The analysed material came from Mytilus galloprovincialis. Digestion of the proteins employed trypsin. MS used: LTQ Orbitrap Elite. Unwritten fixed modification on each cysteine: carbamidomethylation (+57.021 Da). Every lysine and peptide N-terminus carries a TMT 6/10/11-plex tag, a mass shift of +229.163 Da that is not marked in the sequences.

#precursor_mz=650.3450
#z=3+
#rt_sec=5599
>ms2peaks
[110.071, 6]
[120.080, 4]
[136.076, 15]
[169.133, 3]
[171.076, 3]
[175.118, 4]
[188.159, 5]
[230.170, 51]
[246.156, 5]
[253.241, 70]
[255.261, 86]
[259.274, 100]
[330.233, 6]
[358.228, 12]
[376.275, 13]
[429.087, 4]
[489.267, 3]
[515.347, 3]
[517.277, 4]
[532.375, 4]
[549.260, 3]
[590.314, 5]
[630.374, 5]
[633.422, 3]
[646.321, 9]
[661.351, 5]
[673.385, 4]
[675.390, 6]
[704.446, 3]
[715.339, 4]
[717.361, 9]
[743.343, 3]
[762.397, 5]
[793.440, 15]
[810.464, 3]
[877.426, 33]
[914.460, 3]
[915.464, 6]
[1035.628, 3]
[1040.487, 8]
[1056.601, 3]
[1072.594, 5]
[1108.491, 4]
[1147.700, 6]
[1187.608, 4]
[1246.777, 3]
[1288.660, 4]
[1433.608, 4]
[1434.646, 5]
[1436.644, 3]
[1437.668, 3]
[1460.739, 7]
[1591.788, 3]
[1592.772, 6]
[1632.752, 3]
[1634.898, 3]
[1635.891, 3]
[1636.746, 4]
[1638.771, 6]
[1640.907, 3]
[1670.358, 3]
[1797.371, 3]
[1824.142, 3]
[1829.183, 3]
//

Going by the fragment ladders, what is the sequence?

The 3+ precursor at m/z 650.3450 corresponds to a neutral mass of 1948.013 Da.

We read the y series from the C-terminus, starting from water plus a proton (19.018):
y1 376.275: +357.257 = K(+229.16)
y2 532.375: +156.100 = R
y4 810.464: +278.089 = maybe D + Y, or F + M, or M + M(+15.99); order not shown
y6 1072.594: +262.130 = maybe V + Y; order not shown
y8 1288.660: +216.066 = maybe D + T, or E + S; order not shown
y10 1460.739: +172.079 = maybe A + T; order not shown
y11 1591.788: +131.049 = M
Intact peptide (MH+) less the final y ion: 357.23 = Q with the terminal +229.16

Starting from a proton (1.007), the b series reads from the N-terminus:
b1 358.228: +357.221 = Q with the terminal +229.16
b2 489.267: +131.039 = M
b3 590.314: +101.047 = T
b4 661.351: +71.037 = A
b5 762.397: +101.046 = T
b6 877.426: +115.029 = D
b7 1040.487: +163.061 = Y

From b 1040.487, y 810.464 and the neutral mass: 99.08 = V

Together the steps give QMTATDYV<278.089>RK, with each open stretch written as its mass.

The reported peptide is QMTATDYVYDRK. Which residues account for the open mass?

YD accounts for the 278.089 gap (calc. 278.090).
The whole peptide comes to 1948.013 Da, against 1948.013 measured.

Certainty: 99%
Peak labels:
mz,ion
136.076,immonium Y
230.170,tag ion
330.233,a1
358.228,b1
376.275,y1
489.267,b2
515.347,y2-NH3
532.375,y2
590.314,b3
630.374,y3-NH3
661.351,b4
762.397,b5
793.440,y4-NH3
810.464,y4
877.426,b6
1040.487,b7
1072.594,y6
1288.660,y8
1460.739,y10
1591.788,y11